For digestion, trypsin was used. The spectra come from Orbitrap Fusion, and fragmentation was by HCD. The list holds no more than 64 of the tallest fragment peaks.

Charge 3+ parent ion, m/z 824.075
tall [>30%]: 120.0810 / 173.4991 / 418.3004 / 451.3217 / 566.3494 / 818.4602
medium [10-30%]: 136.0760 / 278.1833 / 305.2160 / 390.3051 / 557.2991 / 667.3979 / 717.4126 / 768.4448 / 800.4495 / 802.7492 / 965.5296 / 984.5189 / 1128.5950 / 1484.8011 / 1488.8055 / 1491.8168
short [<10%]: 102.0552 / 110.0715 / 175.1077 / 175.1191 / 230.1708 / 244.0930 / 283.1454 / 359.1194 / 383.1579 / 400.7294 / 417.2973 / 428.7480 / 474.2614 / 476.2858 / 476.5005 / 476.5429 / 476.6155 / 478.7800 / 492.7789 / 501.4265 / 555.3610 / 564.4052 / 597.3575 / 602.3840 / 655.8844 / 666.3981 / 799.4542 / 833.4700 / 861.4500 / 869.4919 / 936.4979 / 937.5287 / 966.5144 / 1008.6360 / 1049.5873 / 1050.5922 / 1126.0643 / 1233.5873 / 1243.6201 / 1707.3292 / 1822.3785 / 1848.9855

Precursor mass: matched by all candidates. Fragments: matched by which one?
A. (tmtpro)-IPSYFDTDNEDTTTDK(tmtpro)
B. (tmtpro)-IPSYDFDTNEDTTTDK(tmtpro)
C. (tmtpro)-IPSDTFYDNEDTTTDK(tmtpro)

Option C: (tmtpro)-IPSDTFYDNEDTTTDK(tmtpro). For the b and y ions, the match counts are 10 for A, 9 for B and 13 for C.

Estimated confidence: 99%
What each peak is: immonium E = 102.0552, immonium F = 120.0810, immonium Y = 136.0760, internal NE = 244.0930, whole tag = 305.2160, internal DNE = 359.1194, a1 = 390.3051, b1 = 418.3004, y1 = 451.3217, y2 = 566.3494, b3 = 602.3840, y3 = 667.3979, b4 = 717.4126, y4 = 768.4448, b5-H2O = 800.4495, b5 = 818.4602, y5 = 869.4919, a6 = 937.5287, b6 = 965.5296, y6-H2O = 966.5144, y6 = 984.5189, b7 = 1128.5950, b8 = 1243.6201